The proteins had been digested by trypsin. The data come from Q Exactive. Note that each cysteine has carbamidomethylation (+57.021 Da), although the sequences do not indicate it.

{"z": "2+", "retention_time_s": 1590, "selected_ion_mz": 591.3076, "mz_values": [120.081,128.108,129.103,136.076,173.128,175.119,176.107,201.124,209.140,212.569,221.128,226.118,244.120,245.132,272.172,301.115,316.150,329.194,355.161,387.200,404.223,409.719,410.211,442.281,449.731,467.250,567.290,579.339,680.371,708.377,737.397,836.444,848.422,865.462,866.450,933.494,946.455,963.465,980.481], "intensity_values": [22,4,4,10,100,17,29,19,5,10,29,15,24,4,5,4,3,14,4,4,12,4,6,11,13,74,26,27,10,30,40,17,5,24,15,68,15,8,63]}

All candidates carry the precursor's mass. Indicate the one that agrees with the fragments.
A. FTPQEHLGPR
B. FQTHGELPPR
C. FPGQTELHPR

A: FTPQEHLGPR.

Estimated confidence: 99%
Ions assigned: 120.081 is imm F, 175.119 is y1, 221.128 is a2, 226.118 is int. PQ, 272.172 is y2, 329.194 is y3, 355.161 is int. PQE, 409.719 is y7-H2O²⁺, 410.211 is y7-NH3²⁺, 442.281 is y4, 467.250 is y8²⁺, 579.339 is y5, 708.377 is y6, 836.444 is y7, 933.494 is y8